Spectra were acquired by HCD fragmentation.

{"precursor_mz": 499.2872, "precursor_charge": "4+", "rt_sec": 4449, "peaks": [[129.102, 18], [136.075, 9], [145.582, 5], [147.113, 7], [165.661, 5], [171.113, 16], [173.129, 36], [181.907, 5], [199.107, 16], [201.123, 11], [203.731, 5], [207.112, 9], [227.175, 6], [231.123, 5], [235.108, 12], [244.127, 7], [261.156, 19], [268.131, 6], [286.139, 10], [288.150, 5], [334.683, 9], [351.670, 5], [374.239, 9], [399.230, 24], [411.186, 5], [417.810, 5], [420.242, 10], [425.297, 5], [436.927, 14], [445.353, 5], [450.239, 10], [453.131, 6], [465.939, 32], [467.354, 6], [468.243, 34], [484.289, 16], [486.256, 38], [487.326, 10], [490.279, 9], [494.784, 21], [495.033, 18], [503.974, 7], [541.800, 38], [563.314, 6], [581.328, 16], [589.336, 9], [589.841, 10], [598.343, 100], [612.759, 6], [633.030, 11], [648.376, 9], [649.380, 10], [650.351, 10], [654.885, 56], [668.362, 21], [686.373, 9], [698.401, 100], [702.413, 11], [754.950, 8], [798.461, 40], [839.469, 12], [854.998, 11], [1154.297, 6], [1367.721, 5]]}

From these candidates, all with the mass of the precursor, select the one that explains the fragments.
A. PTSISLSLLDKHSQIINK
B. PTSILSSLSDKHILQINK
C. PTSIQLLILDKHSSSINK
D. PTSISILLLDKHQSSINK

It's A: PTSISLSLLDKHSQIINK. Number of matched b and y ions: 23 for A, 15 for B, 9 for C and 13 for D.

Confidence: very strong, 99%
Fragment matches:
- y1+, 147.113
- y2+, 261.156
- y3+, 374.239
- y4+, 487.326
- y6+, 702.413
- y7+, 839.469
- y7++, 420.242
- y8++, 484.289
- y9++, 541.800
- y10++, 598.343
- y11++, 654.885
- y11+++, 436.927
- y12++, 698.401
- y12+++, 465.939
- y13++, 754.950
- y14++, 798.461
- y15++, 854.998
- y17+++, 633.030
- b2+, 199.107
- b3+, 286.139
- b4+, 399.230
- b5+, 486.256
- b7+, 686.373
- y1-H2O+, 129.102
- y2-NH3+, 244.127
- y10-H2O++, 589.336
- b3-H2O+, 268.131
- b5-H2O+, 468.243
- b6-H2O+, 581.328
- b7-H2O+, 668.362
- a2+, 171.113
- precursor-H2O++++, 494.784
- precursor-NH3++++, 495.033
- internal-SI-CO, 173.129
- internal-SI, 201.123
- internal-LL, 227.175
- y10-H2O++ 13C, 589.841